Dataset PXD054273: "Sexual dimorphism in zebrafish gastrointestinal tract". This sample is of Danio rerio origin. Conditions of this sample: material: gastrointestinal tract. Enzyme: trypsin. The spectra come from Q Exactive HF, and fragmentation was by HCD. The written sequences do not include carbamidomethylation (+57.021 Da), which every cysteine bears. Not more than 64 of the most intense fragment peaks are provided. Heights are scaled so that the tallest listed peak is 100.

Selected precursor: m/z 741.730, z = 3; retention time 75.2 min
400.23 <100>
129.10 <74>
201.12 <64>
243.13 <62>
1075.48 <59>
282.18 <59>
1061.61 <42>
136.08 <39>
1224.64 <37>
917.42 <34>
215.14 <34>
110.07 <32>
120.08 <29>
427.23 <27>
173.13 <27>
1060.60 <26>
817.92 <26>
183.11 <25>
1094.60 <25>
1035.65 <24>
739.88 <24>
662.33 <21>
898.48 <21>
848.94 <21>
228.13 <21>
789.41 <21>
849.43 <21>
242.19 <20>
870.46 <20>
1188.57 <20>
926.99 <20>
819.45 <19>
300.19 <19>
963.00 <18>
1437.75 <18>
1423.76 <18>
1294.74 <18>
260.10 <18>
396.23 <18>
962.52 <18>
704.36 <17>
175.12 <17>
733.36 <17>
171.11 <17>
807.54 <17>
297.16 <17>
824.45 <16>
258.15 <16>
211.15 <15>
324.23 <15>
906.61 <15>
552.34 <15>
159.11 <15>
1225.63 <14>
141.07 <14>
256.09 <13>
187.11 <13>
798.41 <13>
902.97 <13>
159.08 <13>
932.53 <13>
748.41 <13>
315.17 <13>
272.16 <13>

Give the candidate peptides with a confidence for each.
  ISVAGVTSANVEYLAHAIHAVT (confidence 99%)

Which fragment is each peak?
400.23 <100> none
129.10 <74> none
201.12 <64> b2
243.13 <62> none
1075.48 <59> none
282.18 <59> b3-H2O
1061.61 <42> none
136.08 <39> imm Y
1224.64 <37> y11
917.42 <34> none
215.14 <34> none
110.07 <32> imm H
120.08 <29> none
427.23 <27> y4
173.13 <27> a2
1060.60 <26> none
817.92 <26> none
183.11 <25> b2-H2O
1094.60 <25> none
1035.65 <24> none
739.88 <24> none
662.33 <21> none
898.48 <21> y17 2+
848.94 <21> y16 2+
228.13 <21> internal VAG
789.41 <21> y15-H2O 2+
849.43 <21> none
242.19 <20> none
870.46 <20> none
1188.57 <20> none
926.99 <20> y18 2+
819.45 <19> y8
300.19 <19> b3
963.00 <18> none
1437.75 <18> y13
1423.76 <18> none
1294.74 <18> none
260.10 <18> none
396.23 <18> none
962.52 <18> y19 2+
704.36 <17> none
175.12 <17> none
733.36 <17> none
171.11 <17> none
807.54 <17> none
297.16 <17> none
824.45 <16> none
258.15 <16> internal SVA
211.15 <15> none
324.23 <15> none
906.61 <15> none
552.34 <15> none
159.11 <15> none
1225.63 <14> none
141.07 <14> none
256.09 <13> none
187.11 <13> none
798.41 <13> y15 2+
902.97 <13> none
159.08 <13> none
932.53 <13> y9
748.41 <13> y7
315.17 <13> internal SVAG
272.16 <13> y3-H2O